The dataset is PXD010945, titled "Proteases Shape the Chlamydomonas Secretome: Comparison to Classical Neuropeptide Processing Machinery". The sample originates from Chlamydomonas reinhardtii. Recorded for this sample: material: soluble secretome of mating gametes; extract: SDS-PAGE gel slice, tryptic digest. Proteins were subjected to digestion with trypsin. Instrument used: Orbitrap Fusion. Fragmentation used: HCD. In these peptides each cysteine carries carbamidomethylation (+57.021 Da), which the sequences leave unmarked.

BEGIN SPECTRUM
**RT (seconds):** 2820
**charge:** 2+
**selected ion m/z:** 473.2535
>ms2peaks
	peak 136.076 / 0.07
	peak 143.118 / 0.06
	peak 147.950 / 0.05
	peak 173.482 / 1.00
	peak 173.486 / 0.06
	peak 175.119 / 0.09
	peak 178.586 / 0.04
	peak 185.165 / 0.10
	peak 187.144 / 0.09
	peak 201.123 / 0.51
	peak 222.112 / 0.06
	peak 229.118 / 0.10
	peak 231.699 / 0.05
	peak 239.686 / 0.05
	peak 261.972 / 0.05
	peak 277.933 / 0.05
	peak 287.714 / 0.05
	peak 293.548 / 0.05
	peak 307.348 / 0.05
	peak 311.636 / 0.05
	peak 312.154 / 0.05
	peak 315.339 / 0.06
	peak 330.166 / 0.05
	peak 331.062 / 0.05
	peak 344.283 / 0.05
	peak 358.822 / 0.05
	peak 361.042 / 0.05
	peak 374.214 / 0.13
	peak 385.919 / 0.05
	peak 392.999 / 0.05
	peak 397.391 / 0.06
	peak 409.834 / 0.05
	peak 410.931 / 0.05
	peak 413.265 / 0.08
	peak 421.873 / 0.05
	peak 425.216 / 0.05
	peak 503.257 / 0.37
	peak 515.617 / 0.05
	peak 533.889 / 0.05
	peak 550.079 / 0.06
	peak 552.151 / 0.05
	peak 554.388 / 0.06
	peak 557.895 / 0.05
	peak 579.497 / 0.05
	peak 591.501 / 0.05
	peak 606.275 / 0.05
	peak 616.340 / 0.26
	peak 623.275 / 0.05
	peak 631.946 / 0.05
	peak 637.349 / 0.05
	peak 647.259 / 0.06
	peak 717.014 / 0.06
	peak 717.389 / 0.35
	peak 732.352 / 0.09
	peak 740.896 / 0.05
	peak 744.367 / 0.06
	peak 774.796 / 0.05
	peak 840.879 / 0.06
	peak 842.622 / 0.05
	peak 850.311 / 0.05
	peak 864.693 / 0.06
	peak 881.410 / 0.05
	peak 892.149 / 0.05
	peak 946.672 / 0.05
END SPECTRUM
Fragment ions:
  175.119 y1+
  201.123 a2+
  229.118 b2+
  312.154 b3-H2O+
  330.166 b3+
  374.214 y3+
  503.257 y4+
  616.340 y5+
  717.389 y6+
Peptide: DLTLEAQR
Reliability: confident
Error: -0.3 ppm
Intensity explained: 32%
Protein: riboflavin kinase (CHLRE_06g311600v5, A8IM09)
Residues: 44-51
Organism: Chlamydomonas reinhardtii
Precursor neutral mass: 944.492 Da
Order not shown by the fragments: D1-L2, A6-Q7